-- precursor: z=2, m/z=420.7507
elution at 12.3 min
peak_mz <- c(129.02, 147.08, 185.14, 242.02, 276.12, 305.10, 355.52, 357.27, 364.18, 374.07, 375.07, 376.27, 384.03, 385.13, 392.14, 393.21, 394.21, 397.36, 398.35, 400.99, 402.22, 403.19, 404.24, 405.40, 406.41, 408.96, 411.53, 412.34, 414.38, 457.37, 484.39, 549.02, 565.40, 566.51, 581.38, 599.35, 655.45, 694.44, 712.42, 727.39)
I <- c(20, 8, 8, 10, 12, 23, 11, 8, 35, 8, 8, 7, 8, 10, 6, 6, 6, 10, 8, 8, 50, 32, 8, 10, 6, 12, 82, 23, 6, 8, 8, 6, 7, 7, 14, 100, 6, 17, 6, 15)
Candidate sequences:
1) IKDSHIK: firm, 99%
Theoretical neutral mass: 839.4865 Da
Precursor mass error: +0.4 ppm
Share of listed intensity explained: 46%
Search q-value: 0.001
Protein: tRNA pseudouridine synthase B (truB, A6QGH0)
Species: Staphylococcus aureus
Measured neutral mass: 839.487 Da
Peak labels: 147.08 [y1]; 357.27 [b3]; 364.18 [y6++]; 397.36 [y3]; 411.53 [parent-H2O++]; 484.39 [y4]; 581.38 [b5]; 599.35 [y5]; 694.44 [b6]; 727.39 [y6]

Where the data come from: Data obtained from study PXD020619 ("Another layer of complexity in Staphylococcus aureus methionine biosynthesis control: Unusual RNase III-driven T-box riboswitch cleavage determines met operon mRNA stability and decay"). Species of origin: Staphylococcus aureus subsp. aureus str. Newman. The peptides come from proteins digested with trypsin. Ions fragmented via CID. Low-resolution MS/MS; allow 0.5 m/z on fragment masses.